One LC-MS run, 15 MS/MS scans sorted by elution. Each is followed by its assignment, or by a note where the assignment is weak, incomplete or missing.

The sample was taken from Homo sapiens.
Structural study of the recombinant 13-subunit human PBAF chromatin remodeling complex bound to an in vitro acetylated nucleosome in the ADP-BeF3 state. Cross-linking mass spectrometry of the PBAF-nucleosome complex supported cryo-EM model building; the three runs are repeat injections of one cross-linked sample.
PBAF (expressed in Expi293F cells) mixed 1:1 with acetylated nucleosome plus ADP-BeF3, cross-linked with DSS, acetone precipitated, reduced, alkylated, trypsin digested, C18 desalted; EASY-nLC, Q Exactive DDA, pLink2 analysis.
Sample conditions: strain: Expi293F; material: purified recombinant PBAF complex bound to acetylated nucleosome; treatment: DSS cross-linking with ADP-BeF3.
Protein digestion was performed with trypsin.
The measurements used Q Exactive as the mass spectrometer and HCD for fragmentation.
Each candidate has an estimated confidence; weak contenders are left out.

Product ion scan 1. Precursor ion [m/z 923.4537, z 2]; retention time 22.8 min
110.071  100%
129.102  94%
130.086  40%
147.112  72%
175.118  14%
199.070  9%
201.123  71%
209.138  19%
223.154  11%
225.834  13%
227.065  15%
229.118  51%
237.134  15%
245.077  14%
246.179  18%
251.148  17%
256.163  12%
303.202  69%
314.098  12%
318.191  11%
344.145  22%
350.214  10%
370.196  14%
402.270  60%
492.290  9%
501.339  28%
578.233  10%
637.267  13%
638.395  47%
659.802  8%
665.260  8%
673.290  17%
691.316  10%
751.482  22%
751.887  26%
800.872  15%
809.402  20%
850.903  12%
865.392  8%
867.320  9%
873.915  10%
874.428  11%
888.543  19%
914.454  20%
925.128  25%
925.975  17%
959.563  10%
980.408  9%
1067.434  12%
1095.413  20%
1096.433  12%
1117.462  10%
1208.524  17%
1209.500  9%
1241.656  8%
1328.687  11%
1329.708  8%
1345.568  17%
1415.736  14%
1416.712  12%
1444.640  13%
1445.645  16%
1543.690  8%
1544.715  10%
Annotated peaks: 110.071 Imm-H, 129.102 y1-18, 130.086 y1-17, 147.112 y1, 201.123 a2, 209.138 int. HV-28, 223.154 int. HI-28, 227.065 int. ED-18, 229.118 b2, 237.134 int. HV, 245.077 int. ED, 246.179 y2, 251.148 int. HI, 256.163 int. VVG, 303.202 y3, 344.145 b3, 350.214 int. IHV, 402.270 y4, 501.339 y5, 638.395 y6, 673.290 b13(2+), 751.482 y7, 751.887 y15(2+), 800.872 b16(2+), 809.402 y16(2+), 873.915 y17(2+), 888.543 y8, 914.454 p-18(2+), 959.563 y9, 1067.434 a11, 1095.413 b11, 1208.524 b12, 1241.656 y12, 1328.687 y13, 1345.568 b13, 1415.736 y14, 1444.640 b14, 1445.645 b14 isotope, 1543.690 b15
Possible peptides:
1) VEDSSSN[-17.0265]GQAHIHVVGVK - 0.55
2) VEDSSSNGQ[-17.0265]AHIHVVGVK - 0.20
Localization is not certain.

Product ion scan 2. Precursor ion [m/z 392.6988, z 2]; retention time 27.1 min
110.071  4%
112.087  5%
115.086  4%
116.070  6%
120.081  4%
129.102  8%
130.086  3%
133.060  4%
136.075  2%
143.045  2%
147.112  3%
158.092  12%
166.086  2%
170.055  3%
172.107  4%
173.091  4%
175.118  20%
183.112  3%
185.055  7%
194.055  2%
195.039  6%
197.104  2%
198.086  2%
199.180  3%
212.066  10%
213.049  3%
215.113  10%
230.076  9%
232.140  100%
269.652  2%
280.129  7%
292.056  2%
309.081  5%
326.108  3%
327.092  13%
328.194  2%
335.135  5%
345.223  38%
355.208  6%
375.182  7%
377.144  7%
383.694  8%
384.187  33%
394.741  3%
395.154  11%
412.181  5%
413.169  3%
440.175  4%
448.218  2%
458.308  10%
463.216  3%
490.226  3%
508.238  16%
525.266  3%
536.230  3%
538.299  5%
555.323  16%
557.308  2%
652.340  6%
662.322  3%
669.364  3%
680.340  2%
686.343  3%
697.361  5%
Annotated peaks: 112.087 Imm-R-17, 158.092 y1-17, 175.118 y1, 212.066 b2-18, 213.049 b2-17, 215.113 y2-17, 230.076 b2, 232.140 y2, 269.652 y5-17(2+), 309.081 b3-18, 327.092 b3, 328.194 y3-17, 345.223 y3, 383.694 p-18(2+), 384.187 p-17(2+), 412.181 a4, 440.175 b4, 458.308 y4, 536.230 b5-17, 538.299 y5-17, 555.323 y5, 652.340 y6-17, 669.364 y6
Possible peptides:
1) DNN[-17.0265]LLGR - 0.75

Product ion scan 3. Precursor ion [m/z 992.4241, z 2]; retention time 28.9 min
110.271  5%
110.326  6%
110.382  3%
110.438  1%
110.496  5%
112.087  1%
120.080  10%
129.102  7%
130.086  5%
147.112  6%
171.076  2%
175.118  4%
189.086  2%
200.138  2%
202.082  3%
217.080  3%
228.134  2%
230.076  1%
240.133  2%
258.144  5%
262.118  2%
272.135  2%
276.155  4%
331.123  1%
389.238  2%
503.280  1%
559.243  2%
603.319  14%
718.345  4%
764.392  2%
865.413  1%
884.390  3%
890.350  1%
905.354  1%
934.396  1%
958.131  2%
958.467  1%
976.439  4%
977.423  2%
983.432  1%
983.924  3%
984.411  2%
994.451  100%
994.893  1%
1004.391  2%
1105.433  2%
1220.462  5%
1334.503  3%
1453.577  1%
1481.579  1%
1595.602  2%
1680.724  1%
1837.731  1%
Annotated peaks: 112.087 Imm-R-17, 120.080 Imm-F, 129.102 y1-18, 130.086 y1-17, 147.112 y1, 189.086 a2, 217.080 b2, 258.144 y2-18, 276.155 y2, 331.123 b3, 389.238 y3, 503.280 y4, 764.392 y6, 884.390 y15(2+), 905.354 b8, 1105.433 b10, 1220.462 b11, 1334.503 b12, 1453.577 a13, 1481.579 b13, 1595.602 b14, 1837.731 b16
Possible peptides:
1) TDNSEDSRAEDNFNLEK - 0.99

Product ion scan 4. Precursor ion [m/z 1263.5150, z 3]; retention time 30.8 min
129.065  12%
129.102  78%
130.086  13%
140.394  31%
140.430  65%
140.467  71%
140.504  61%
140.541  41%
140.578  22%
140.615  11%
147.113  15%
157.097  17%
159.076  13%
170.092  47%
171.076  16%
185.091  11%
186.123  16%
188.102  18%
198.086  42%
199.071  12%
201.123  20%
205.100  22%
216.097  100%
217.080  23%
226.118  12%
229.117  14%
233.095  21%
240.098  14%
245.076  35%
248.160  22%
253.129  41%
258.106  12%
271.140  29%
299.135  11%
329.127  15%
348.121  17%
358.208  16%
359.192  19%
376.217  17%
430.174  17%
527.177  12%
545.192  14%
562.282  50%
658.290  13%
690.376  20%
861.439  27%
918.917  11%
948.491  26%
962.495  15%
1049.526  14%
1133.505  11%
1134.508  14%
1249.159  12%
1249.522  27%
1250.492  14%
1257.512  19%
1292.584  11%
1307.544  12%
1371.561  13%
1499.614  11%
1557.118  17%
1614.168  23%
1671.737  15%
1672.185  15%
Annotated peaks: -
Possible peptides: unknown

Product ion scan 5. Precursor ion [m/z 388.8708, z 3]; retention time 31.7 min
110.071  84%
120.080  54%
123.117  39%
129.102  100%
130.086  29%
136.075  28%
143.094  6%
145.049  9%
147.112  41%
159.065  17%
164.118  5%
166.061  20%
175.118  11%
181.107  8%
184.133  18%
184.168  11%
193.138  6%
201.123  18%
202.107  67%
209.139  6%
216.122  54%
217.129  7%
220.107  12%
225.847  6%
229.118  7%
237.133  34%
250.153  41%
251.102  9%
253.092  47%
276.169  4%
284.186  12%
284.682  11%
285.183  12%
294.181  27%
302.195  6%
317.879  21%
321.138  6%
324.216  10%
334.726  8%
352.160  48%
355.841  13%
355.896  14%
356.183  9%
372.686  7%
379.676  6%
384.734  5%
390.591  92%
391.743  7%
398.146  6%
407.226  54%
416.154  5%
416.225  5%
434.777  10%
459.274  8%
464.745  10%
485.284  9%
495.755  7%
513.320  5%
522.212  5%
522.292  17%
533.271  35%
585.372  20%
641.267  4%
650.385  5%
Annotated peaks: 110.071 Imm-H, 120.080 Imm-F, 129.102 y1-18, 130.086 y1-17, 136.075 Imm-Y, 147.112 y1, 209.139 a2, 237.133 b2, 276.169 y2-18, 294.181 y2, 352.160 b3, 379.676 b6(2+), 407.226 y6(2+), 416.154 int. HDY, 464.745 y7(2+), 522.292 y4, 533.271 y8(2+), 650.385 y5
Possible peptides:
1) VHDYKDIFK - 0.99

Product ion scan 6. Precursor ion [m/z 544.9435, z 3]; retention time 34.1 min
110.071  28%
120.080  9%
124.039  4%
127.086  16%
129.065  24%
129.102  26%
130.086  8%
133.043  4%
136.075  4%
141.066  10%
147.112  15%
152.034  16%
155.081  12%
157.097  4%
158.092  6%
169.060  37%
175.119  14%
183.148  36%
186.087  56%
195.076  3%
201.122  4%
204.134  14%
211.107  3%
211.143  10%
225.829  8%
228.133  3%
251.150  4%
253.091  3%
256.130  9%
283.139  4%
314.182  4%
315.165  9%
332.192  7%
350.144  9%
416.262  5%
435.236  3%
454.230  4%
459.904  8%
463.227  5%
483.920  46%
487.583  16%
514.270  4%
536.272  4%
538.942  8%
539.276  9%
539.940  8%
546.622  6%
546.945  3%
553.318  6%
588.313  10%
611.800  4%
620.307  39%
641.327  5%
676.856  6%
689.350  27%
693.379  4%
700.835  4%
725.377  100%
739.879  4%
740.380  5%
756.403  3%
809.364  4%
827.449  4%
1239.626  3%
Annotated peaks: 110.071 Imm-H, 120.080 Imm-F, 127.086 a2, 155.081 b2, 158.092 y1-17, 175.119 y1, 228.133 a3, 256.130 b3, 416.262 y3, 459.904 y11(3+), 538.942 p-18(3+), 539.276 p-17(3+), 553.318 y4, 689.350 y11(2+), 739.879 y12(2+), 740.380 y12(2+) isotope
Possible peptides:
1) GPTPFN[-17.0265]QNQLHQLR - 0.15
2) GPTPFNQN[-17.0265]QLHQLR - 0.15
3) GPTPFNQ[-17.0265]NQLHQLR - 0.05
4) GPTPFNQNQ[-17.0265]LHQLR - 0.05
Localization is not certain.

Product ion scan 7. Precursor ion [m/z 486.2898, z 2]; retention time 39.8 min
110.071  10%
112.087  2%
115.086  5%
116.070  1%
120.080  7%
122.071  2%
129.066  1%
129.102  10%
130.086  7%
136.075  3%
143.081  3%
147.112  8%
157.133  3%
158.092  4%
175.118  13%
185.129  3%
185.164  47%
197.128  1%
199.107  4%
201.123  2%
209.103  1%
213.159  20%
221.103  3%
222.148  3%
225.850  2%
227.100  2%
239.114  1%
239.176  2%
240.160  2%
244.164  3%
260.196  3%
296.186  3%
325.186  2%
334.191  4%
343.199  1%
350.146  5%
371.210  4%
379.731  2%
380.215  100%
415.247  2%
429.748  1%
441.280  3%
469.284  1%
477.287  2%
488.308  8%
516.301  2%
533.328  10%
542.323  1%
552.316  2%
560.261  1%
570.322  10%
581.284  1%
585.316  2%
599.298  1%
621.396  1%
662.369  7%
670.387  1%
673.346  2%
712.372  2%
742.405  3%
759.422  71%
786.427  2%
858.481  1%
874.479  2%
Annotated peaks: 110.071 Imm-H, 115.086 a2, 120.080 Imm-F, 129.102 y1-18, 130.086 y1-17, 143.081 b2, 147.112 y1, 260.196 y2, 379.731 y6(2+), 415.247 y7(2+), 581.284 b6-18, 599.298 b6, 621.396 y5, 712.372 b7
Possible peptides:
1) AAAHTFLLK - 0.70

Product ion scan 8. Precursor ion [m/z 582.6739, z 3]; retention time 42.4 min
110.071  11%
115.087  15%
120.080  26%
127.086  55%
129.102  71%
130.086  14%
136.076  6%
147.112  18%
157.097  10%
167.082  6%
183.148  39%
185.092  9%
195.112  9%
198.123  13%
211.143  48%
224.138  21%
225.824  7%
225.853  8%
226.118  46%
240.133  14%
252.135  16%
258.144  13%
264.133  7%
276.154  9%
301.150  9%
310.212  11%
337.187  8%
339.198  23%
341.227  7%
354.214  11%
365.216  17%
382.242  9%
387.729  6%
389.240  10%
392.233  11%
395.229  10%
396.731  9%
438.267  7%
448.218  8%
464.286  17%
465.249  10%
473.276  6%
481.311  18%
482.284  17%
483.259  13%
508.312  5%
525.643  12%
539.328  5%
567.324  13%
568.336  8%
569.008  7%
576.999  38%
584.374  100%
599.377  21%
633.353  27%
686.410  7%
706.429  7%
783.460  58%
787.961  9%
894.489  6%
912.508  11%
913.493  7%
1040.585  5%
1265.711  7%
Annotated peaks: 129.102 y1-18, 130.086 y1-17, 147.112 y1, 252.135 b2-17, 258.144 y2-18, 276.154 y2, 310.212 int. PIV, 354.214 int. PQK, 365.216 b3-17, 382.242 b3, 389.240 y3, 392.233 y7(2+), 395.229 int. PSPL, 464.286 b4-17, 473.276 b8-18(2+), 481.311 b4, 482.284 b8(2+), 483.259 int. PQKE, 508.312 int. PSPLL, 525.643 y14(3+), 576.999 p-17(3+), 599.377 y5, 633.353 y11(2+), 686.410 y6, 706.429 b6, 783.460 y7, 787.961 y14(2+), 894.489 y8-18, 912.508 y8, 1040.585 y9, 1265.711 y11
Possible peptides:
1) [+43.0058]-KPIVPQKEPSPLLEK - 0.75
2) K[+43.0058]PIVPQKEPSPLLEK - 0.10
Localization is not certain.

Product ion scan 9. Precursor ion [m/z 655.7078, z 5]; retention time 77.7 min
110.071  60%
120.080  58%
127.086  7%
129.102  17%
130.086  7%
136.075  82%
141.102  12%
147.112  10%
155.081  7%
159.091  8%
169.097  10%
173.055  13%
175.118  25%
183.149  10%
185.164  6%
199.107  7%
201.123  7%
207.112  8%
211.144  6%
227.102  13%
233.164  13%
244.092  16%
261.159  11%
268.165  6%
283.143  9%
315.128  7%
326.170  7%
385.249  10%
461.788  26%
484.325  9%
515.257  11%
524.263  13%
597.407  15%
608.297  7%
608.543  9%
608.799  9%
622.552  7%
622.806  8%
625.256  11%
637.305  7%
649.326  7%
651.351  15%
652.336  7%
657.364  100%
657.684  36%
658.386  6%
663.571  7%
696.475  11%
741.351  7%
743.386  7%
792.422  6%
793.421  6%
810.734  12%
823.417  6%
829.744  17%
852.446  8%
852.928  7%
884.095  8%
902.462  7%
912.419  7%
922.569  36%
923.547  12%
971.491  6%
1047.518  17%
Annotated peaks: 110.071 Imm-H, 120.080 Imm-F, 129.102 y1-18, 130.086 y1-17, 136.075 Imm-Y, 147.112 y1, 173.055 b2, 244.092 b3, 268.165 int. GPI, 315.128 b4, 625.256 b6, 810.734 y19(3+), 829.744 y20(3+), 884.095 y21(3+), 971.491 y7
Possible peptides:
1) DGAAYFYGPIFIHPEETEHEPTK[+57.0215]MFYK - 0.15
2) DGAAYFYGPIFIHPEETEHEPTKM[+57.0215]FYK - 0.15
Localization is not certain.

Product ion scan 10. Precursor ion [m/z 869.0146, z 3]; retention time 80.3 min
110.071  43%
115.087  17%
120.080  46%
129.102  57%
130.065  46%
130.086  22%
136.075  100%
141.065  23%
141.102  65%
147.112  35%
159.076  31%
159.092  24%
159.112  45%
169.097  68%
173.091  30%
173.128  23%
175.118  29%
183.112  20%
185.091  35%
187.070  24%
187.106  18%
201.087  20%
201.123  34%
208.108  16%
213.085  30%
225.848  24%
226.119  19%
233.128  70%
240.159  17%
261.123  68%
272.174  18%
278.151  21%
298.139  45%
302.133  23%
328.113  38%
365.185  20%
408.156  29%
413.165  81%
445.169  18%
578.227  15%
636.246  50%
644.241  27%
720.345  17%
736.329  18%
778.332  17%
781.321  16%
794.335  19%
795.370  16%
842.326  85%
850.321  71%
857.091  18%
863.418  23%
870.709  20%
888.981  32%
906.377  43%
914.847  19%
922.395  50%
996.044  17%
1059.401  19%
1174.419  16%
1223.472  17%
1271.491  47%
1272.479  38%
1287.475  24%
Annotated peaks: 120.080 Imm-F, 129.102 y1-18, 130.086 y1-17, 136.075 Imm-Y, 147.112 y1, 159.076 a2, 187.070 b2, 261.123 y2-17, 278.151 y2, 298.139 int. PAE, 328.113 int. DPD, 365.185 y3, 408.156 int. PYM[+15.9949], 413.165 int. PAED, 636.246 y11(2+), 736.329 int. PYM[+15.9949]SIQ, 781.321 y7, 794.335 b7, 842.326 y15(2+), 922.395 b8, 1059.401 y9, 1174.419 y10, 1271.491 y11
Possible peptides:
1) GEPYM[+15.9949]SIQPAEDPDDYD[-18.0106]DGFSMK - 0.15
2) GEPYM[+15.9949]SIQPAEDPDDYDD[-18.0106]GFSMK - 0.15
Localization is not certain.

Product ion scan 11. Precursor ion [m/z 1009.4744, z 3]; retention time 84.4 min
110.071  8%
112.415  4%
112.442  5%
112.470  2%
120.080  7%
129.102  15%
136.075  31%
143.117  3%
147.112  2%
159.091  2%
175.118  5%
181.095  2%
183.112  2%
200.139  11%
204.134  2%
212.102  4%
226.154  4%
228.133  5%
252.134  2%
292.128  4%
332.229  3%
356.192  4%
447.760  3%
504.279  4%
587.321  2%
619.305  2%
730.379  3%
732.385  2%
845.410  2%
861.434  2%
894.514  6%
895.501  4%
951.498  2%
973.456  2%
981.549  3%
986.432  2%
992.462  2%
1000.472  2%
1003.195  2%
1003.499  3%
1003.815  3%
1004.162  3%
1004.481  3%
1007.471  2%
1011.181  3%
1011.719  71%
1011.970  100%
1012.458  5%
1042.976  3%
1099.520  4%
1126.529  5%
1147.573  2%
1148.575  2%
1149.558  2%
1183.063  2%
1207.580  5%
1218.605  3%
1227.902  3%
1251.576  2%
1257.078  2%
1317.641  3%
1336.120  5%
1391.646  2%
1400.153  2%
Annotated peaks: 110.071 Imm-H, 120.080 Imm-F, 159.091 Imm-W, 175.118 y1, 200.139 a2, 228.133 b2, 356.192 b3, 730.379 y6, 845.410 y7, 973.456 y8, 986.432 y16(2+), 1042.976 y17(2+), 1099.520 y18(2+), 1207.580 y10, 1257.078 y21(2+), 1336.120 y23(2+), 1391.646 y24-17(2+), 1400.153 y24(2+)
Possible peptides:
1) NLQSADTVIIFDSDWNPHQDLQAQDR - 0.90

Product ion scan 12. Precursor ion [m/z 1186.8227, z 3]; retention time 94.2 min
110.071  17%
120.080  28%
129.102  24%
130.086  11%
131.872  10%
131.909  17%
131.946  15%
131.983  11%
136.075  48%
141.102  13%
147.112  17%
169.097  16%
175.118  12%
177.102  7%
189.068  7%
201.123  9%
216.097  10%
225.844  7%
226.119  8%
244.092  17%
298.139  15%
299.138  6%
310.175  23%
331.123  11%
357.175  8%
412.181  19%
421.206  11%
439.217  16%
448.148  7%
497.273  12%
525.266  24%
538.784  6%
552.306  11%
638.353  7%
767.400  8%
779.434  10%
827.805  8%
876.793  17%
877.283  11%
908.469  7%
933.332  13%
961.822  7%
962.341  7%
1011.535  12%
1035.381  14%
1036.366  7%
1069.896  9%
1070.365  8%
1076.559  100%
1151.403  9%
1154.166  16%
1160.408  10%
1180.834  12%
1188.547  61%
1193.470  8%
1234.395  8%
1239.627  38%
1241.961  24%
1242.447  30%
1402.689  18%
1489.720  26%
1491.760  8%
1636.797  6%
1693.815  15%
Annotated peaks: 120.080 Imm-F, 129.102 y1-18, 130.086 y1-17, 136.075 Imm-Y, 141.102 int. PA-28, 147.112 y1, 169.097 int. PA, 189.068 b2, 216.097 int. SQ, 244.092 int. QD, 298.139 int. PAE, 310.175 y2, 331.123 int. SQD, 357.175 int. QDL, 412.181 int. PAEN, 421.206 y3-18, 439.217 y3, 448.148 b5, 525.266 int. PAENL, 538.784 y9(2+), 552.306 y4, 638.353 int. PAENLI, 779.434 y6, 827.805 b16-98(2+), 876.793 b16(2+), 908.469 y7, 933.332 b17(2+), 1035.381 b19(2+), 1069.896 b20-18(2+), 1076.559 y9, 1154.166 p-98(3+), 1180.834 p-18(3+), 1234.395 b11, 1239.627 y10, 1241.961 b22(2+), 1402.689 y11, 1489.720 y12, 1636.797 y13, 1693.815 y14
Possible peptides:
1) MGSGDSSRS[+79.9663]C[+57.0215]ETSSQDLGFSYYPAENLIEYK - 0.30
2) MGSGDSS[+79.9663]RSC[+57.0215]ETSSQDLGFSYYPAENLIEYK - 0.25
3) MGSGDS[+79.9663]SRSC[+57.0215]ETSSQDLGFSYYPAENLIEYK - 0.25
4) MGSGDSSRSC[+57.0215]ETS[+79.9663]SQDLGFSYYPAENLIEYK - 0.05
Localization is not certain.

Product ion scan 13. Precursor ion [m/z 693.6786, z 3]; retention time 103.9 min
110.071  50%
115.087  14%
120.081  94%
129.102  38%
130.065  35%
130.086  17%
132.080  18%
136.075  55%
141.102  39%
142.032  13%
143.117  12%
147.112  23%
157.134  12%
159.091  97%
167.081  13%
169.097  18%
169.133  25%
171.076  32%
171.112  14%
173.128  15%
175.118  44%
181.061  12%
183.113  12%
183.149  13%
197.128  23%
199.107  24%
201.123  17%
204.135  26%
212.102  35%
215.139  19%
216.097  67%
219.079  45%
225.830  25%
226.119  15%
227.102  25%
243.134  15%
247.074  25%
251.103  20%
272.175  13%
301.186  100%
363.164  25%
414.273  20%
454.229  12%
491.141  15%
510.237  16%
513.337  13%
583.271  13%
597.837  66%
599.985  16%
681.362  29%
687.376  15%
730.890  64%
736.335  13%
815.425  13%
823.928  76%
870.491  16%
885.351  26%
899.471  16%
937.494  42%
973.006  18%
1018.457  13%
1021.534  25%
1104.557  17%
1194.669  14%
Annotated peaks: -
Possible peptides: unassigned

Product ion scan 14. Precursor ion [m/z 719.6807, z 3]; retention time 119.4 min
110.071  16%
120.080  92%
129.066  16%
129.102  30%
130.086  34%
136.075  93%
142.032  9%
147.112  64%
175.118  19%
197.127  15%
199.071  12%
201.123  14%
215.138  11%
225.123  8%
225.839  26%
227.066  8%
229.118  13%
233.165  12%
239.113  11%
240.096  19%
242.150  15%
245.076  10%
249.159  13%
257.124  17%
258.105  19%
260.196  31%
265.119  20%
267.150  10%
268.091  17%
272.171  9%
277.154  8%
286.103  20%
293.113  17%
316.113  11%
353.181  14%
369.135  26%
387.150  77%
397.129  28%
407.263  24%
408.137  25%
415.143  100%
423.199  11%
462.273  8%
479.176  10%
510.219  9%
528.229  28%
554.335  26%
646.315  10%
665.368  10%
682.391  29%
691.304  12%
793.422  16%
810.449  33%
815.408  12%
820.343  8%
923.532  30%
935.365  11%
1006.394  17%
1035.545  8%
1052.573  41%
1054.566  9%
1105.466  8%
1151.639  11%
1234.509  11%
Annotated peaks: 120.080 Imm-F, 129.102 y1-18, 130.086 y1-17, 136.075 Imm-Y, 147.112 y1, 199.071 b2, 201.123 int. VE-28, 227.066 int. ED-18, 229.118 int. VE, 242.150 int. LQ, 245.076 int. ED, 249.159 int. IY-28, 257.124 int. QQ, 258.105 a3, 260.196 y2, 265.119 int. YE-28, 268.091 b3-18, 277.154 int. IY, 286.103 b3, 293.113 int. YE, 316.113 int. EDA, 387.150 a4, 397.129 b4-18, 407.263 y3, 408.137 int. YED, 415.143 b4, 423.199 int. QFF, 462.273 y7(2+), 479.176 int. YEDA, 510.219 b5-18, 528.229 b5, 554.335 y4, 665.368 y5-17, 682.391 y5, 793.422 y6-17, 810.449 y6, 815.408 y13(2+), 820.343 b7, 923.532 y7, 935.365 b8, 1006.394 b9, 1035.545 y8-17, 1052.573 y8, 1105.466 b10, 1151.639 y9, 1234.509 b11
Possible peptides:
1) TD[-18.0106]SEIYEDAVELQQFFIK - 0.45
2) T[-18.0106]DSEIYEDAVELQQFFIK - 0.35
3) TDS[-18.0106]EIYEDAVELQQFFIK - 0.10
Localization is not certain.

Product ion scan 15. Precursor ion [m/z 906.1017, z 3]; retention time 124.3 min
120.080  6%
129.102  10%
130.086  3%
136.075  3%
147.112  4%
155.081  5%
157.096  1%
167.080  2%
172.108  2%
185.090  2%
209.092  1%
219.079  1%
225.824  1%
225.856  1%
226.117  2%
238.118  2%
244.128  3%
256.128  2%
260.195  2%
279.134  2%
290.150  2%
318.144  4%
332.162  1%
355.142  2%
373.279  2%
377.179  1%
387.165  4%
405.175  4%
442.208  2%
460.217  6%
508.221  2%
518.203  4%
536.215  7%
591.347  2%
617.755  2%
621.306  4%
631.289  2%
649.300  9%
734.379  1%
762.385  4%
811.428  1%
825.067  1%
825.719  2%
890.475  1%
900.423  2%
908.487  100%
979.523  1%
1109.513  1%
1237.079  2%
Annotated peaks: 120.080 Imm-F, 129.102 y1-18, 130.086 y1-17, 136.075 Imm-Y, 147.112 y1, 155.081 int. PG, 157.096 int. PS-28, 167.080 int. PS-18, 185.090 int. PS, 219.079 int. SM, 226.117 b2-18, 238.118 int. PSA-18, 244.128 b2, 256.128 int. PSA, 260.195 y2, 318.144 int. PGY, 332.162 int. SMI, 373.279 y3, 405.175 int. PGYS, 536.215 int. PGYSM, 591.347 y5, 649.300 int. PGYSMI, 811.428 y7, 825.067 y22(3+), 890.475 y8-18, 900.423 p-17(3+), 908.487 y8, 979.523 y9, 1109.513 y19(2+), 1237.079 y22(2+)
Possible peptides:
1) KDPSAFFSFPVTDFIAPGYSMIIK plus a calcium ion in place of two protons (+37.947 Da), site not determined - 0.40